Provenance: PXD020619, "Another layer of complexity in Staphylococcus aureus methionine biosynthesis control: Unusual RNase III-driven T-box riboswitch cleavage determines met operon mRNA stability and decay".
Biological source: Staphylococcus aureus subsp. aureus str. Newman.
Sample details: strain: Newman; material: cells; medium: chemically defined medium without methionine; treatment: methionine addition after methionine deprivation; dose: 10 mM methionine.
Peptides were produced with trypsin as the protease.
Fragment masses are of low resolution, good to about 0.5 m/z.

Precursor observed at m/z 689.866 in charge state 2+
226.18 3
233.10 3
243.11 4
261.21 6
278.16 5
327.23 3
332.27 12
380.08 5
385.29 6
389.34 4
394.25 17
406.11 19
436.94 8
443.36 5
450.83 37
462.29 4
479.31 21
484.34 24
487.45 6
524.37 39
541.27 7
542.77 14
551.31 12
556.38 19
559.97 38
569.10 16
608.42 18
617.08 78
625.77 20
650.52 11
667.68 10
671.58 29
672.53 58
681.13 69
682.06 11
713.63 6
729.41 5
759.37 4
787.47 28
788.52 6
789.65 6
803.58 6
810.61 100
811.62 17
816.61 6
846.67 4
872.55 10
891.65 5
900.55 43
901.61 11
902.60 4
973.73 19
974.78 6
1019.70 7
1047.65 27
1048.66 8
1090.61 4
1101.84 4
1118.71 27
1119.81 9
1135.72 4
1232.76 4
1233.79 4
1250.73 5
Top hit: SRAFTSHLFANK
Conf.: 0.99
Close rivals: none
Calculated monoisotopic mass: 1377.7153 Da | Matched intensity: 52% | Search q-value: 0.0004 | Protein's organism: Staphylococcus aureus | Precursor neutral mass: 1377.717 Da | Order not fixed by the main ion series: S1-R2, A3-T5
Annotated peaks: 226.18 b2-H2O | 261.21 y2 | 332.27 y3 | 394.25 b7²⁺ | 450.83 b8²⁺ | 479.31 y4 | 524.37 b9²⁺ | 559.97 b10²⁺ | 617.08 b11²⁺ | 650.52 b6 | 681.13 p-H2O²⁺ | 729.41 y6 | 759.37 a7 | 787.47 b7 | 788.52 b7+i | 816.61 y7 | 872.55 a8 | 900.55 b8 | 901.61 b8+i | 1019.70 a9 | 1047.65 b9 | 1048.66 b9+i | 1090.61 a10 | 1118.71 b10 | 1119.81 b10+i | 1135.72 y10 | 1232.76 b11 | 1233.79 b11+i